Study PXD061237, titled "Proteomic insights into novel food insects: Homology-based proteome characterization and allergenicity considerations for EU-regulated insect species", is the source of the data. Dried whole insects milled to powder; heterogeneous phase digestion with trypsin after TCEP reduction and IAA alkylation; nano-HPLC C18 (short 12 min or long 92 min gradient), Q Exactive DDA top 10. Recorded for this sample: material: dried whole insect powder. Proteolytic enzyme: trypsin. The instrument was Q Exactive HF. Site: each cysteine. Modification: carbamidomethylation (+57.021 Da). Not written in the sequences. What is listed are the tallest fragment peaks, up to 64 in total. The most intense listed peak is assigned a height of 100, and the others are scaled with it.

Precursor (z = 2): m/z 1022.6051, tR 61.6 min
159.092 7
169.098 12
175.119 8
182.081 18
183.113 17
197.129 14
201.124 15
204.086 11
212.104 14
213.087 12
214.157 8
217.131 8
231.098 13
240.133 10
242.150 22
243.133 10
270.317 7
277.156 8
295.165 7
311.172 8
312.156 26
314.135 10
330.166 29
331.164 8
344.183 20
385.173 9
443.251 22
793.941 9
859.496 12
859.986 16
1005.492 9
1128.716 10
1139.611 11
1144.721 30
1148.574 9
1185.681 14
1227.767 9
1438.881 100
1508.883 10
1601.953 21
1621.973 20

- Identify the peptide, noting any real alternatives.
  VTELYPNVLRPLLIQIY - 0.99

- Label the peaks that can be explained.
  182.081 y1
183.113 b2-H2O
201.124 b2
212.104 int. PN
213.087 int. TE-H2O
214.157 int. IQ-CO
231.098 int. TE
242.150 int. IQ
243.133 int. EL
277.156 y2-H2O
295.165 y2
311.172 int. PNV
312.156 b3-H2O
330.166 b3
344.183 int. TEL
443.251 b4
1128.716 y9
1438.881 y12
1508.883 b13
1601.953 y13
1621.973 b14

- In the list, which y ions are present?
  y1, y2, y9, y12 and y13.